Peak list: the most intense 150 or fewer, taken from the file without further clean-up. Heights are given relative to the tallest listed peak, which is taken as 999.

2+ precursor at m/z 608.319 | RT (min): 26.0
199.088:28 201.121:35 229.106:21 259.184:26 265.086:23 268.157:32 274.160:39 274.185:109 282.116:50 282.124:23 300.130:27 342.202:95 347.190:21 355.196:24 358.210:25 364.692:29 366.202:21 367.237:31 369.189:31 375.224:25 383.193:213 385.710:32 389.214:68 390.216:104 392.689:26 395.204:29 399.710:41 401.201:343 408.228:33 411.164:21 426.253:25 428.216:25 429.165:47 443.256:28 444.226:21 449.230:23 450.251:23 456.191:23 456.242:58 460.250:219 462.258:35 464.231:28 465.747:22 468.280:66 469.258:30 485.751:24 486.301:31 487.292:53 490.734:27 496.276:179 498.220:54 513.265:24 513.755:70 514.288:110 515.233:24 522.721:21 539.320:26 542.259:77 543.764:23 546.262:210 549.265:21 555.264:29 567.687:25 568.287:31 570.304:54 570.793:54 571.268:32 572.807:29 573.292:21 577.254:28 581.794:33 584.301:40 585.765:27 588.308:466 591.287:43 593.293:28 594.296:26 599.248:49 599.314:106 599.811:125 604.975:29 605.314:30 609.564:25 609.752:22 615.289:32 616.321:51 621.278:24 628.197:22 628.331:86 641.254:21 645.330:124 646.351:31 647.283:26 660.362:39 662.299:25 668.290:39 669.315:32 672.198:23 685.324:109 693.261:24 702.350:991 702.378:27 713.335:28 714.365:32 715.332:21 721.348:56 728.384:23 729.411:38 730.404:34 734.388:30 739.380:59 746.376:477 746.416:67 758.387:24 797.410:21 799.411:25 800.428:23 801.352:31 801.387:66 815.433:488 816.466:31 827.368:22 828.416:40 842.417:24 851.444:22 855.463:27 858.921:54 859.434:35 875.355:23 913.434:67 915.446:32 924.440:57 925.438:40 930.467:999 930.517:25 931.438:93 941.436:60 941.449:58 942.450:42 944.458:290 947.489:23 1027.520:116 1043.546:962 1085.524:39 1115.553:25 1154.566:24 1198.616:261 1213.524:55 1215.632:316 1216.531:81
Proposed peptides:
1. ATIDLNQADVR (0.99)
Modified residues: none; Molecular formula: C50H86N16O19; Cleavages seen: 9 of 10; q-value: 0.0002; Protein's organism: Caulobacter vibrioides; Precursor neutral mass: 1214.623 Da; Termini: one end was not made by the enzyme; Residues the ladder does not order: V10-R11
Peaks accounted for:
- y(2), 274.185
- internal IDL, 342.202
- b(4)-H2O, 383.193
- y(3), 389.214
- y(7)-NH3++, 399.710
- b(4), 401.201
- y(7)++, 408.228
- internal IDLN, 456.242
- y(4), 460.250
- b(5)-H2O, 496.276
- y(9)-H2O++, 513.265
- y(9)-NH3++, 513.755
- b(5), 514.288
- y(5)-H2O, 570.304
- y(10)++, 572.807
- y(5), 588.308
- p-H2O++, 599.314
- p-NH3++, 599.811
- b(6), 628.331
- y(6)-NH3, 685.324
- y(6), 702.350
- y(7), 815.433
- y(8)-NH3, 913.434
- b(9)-H2O, 924.440
- b(9)-H2O M+1, 925.438
- y(8), 930.467
- y(9), 1043.546
- p, 1215.632

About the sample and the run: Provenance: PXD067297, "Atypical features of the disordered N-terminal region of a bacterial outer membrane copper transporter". organism=Caulobacter vibrioides NA1000. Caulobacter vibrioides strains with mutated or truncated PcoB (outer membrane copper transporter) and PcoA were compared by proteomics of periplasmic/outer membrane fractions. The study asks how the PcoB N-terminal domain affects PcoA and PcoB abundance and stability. Experimental condition: strain: NA1000; medium: PYE. The proteins underwent trypsin digestion. Acquisition was done on timsTOF Pro.